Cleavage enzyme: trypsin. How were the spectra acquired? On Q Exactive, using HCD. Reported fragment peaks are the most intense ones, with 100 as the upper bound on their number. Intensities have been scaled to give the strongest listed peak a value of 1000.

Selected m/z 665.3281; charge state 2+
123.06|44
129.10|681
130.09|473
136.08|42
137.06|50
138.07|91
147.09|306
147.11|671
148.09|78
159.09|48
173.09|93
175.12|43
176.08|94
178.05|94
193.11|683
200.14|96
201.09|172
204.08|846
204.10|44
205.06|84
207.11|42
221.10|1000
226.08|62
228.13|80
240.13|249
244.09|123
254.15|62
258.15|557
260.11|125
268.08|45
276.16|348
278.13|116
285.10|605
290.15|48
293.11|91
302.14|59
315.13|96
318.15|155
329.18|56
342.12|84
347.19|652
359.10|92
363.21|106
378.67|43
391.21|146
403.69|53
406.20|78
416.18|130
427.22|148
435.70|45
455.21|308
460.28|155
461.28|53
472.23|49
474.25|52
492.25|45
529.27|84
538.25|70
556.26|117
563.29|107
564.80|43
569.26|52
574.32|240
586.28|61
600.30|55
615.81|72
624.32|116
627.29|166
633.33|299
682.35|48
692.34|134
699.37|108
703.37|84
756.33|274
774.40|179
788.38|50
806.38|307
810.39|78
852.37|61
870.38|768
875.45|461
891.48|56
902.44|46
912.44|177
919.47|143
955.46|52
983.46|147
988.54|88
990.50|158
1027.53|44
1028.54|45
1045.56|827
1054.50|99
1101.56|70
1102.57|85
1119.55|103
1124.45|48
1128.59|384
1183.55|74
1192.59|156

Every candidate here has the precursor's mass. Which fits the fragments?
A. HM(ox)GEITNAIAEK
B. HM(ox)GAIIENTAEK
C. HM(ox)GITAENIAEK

C

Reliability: secure
Ions assigned:
y1-H2O+	129.10
y1-NH3+	130.09
y1+	147.11
int TA	173.09
int NI-CO	200.14
int AE	201.09
int M(ox)G	205.06
b2-CH4SO+	221.10
int EN-H2O	226.08
int NI	228.13
int EN	244.09
y2-H2O+	258.15
y2+	276.16
b3-CH4SO+	278.13
b2+	285.10
int TAE	302.14
int AEN	315.13
int M(ox)GI	318.15
y3-H2O+	329.18
b3+	342.12
y3+	347.19
b7++	378.67
b4-CH4SO+	391.21
int TAEN	416.18
a4+	427.22
b8++	435.70
b4+	455.21
y4+	460.28
b5-H2O+	538.25
b5+	556.26
b6-CH4SO+	563.29
y5+	574.32
b6+	627.29
precursor-CH4SO++	633.33
b7-CH4SO+	692.34
y6+	703.37
b7+	756.33
y7+	774.40
b8-CH4SO+	806.38
b8-H2O+	852.37
b8+	870.38
y8+	875.45
b9-CH4SO+	919.47
b9+	983.46
y9+	988.54
b10-CH4SO+	990.50
y10-NH3+	1028.54
y10+	1045.56
b10+	1054.50
b11-CH4SO+	1119.55
y11-CH4SO+	1128.59
b11+	1183.55
y11+	1192.59